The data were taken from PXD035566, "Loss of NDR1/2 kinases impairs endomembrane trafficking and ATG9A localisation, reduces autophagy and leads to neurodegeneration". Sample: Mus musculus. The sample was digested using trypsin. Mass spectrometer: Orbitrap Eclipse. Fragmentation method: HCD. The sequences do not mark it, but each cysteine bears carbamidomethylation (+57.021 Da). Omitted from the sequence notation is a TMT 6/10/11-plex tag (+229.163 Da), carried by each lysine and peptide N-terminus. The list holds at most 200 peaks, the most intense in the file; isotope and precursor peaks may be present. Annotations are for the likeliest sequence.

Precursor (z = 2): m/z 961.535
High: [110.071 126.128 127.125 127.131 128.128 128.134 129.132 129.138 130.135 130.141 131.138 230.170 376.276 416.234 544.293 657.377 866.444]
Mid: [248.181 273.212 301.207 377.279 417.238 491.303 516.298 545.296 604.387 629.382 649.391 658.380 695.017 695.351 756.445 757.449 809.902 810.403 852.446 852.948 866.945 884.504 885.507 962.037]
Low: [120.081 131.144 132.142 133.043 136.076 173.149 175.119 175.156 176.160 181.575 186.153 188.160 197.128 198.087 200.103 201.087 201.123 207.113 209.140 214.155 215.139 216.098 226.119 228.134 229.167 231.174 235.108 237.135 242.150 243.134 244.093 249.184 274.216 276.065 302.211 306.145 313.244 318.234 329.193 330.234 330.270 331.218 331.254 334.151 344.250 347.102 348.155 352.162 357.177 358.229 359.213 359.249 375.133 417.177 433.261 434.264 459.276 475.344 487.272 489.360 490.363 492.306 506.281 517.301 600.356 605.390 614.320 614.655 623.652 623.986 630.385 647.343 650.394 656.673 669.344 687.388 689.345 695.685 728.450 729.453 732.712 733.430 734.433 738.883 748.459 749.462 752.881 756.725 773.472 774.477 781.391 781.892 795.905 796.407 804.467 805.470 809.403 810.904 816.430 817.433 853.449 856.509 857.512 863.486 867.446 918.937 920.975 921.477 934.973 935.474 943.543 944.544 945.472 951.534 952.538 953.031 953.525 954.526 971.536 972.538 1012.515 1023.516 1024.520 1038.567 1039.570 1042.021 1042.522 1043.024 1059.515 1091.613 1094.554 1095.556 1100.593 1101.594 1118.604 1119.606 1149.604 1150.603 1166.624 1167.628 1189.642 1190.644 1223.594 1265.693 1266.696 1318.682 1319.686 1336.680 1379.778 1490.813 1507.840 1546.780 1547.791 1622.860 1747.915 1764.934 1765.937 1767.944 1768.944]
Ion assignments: 376.276 y1 +K, 491.303 y2 +D, 604.387 y3 +L, 733.430 y4 +E, 804.467 y5 +A, 951.534 y6 +F, 1038.567 y7 +S, 1166.624 y8 +Q, 1265.693 y9 +V, 301.207 b1 +A, 416.234 b2 +D, 544.293 b3 +Q, 657.377 b4 +L, 756.445 b5 +V, 884.504 b6 +Q, 971.536 b7 +S, 1118.604 b8 +F, 1189.642 b9 +A, 1318.682 b10 +E, 359.249 y1-NH3, 1149.604 y8-NH3, 953.525 b7-H2O, 1100.593 b8-H2O, 273.212 a1, 516.298 a3, 629.382 a4, 728.450 a5, 856.509 a6, 943.543 a7, 952.538 precursor-H2O²⁺, 198.087 internal QS-H2O, 201.087 internal AE, 207.113 internal SF-CO, 214.155 internal QL-CO, 215.139 internal EL-CO, 216.098 internal QS, 228.134 internal VQ, 235.108 internal SF, 242.150 internal QL, 243.134 internal EL, 244.093 internal DQ, 306.145 internal SFA, 348.155 internal FAE, 357.177 internal DQL, 120.081 imm F, 230.170 cleaved tag, 126.128 reporter, 127.125 reporter, 127.131 reporter, 128.128 reporter, 128.134 reporter, 129.132 reporter, 129.138 reporter, 130.135 reporter, 130.141 reporter, 131.138 reporter, 131.144 reporter, 132.142 reporter M+1, 231.174 cleaved tag M+1, 274.216 a1 M+1, 302.211 b1 M+1, 377.279 y1 M+1, 417.238 b2 M+1, 492.306 y2 M+1, 517.301 a3 M+1, 545.296 b3 M+1, 605.390 y3 M+1, 630.385 a4 M+1, 658.380 b4 M+1, 729.453 a5 M+1, 734.433 y4 M+1, 757.449 b5 M+1, 805.470 y5 M+1, 857.512 a6 M+1, 885.507 b6 M+1, 944.544 a7 M+1, 954.526 b7-H2O M+1, 972.538 b7 M+1, 1039.570 y7 M+1, 1150.603 y8-NH3 M+1
Proposed sequence: ADQLVQSFAELDK, 0.99
Modifications: only the fixed ones | Calculated mass: 1921.0562 Da | Bonds covered: 12 of 12 | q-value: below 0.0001 | From protein: Spectrin beta chain (Sptbn4, Q8VIE5) | Species: Mus musculus | Order not fixed by the main ion series: none